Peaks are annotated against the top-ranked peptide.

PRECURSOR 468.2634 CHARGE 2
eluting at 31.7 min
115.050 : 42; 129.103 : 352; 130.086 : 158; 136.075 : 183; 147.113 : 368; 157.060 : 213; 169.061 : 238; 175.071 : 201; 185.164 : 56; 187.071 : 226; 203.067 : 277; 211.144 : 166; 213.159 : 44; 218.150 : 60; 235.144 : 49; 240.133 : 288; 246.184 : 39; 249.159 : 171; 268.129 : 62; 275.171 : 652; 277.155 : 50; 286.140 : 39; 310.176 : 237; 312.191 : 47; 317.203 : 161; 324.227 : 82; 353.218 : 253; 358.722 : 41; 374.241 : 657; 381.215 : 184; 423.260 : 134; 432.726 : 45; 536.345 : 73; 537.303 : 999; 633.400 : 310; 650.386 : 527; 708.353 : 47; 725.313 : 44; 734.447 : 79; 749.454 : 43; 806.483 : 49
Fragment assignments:
- y1, 147.113
- y2, 218.150
- y3, 275.171
- y4, 374.241
- y5, 537.303
- y6, 650.386
- y7, 749.454
- y8, 806.483
- b2, 187.071
- b3, 286.140
- y1-H2O, 129.103
- y1-NH3, 130.086
- b2-H2O, 169.061
- b3-H2O, 268.129
- b4-H2O, 381.215
- internal-VL-CO, 185.164
- internal-VL, 213.159
- internal-LY-CO, 249.159
- internal-LY, 277.155
- Y immonium, 136.075
Top candidate: EGVLYVGAK (0.99)
Mods: none
Chemical formula: C43H70N10O13
Calculated mass: 934.5124 Da
Mass error: -0.1 ppm
Explained intensity: 64%
Cleavages seen: 8 of 8
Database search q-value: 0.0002
Taxon: Canis lupus
Neutral mass: 934.512 Da
Stretches of unproven order: none

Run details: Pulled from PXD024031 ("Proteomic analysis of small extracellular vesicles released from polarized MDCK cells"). Source species: Canis lupus familiaris. The sample: strain: MDCK; material: small extracellular vesicles (100,000 g pellet) from conditioned medium; medium: culture medium without fetal bovine serum. Proteolytic enzyme: trypsin. MS used: Q Exactive.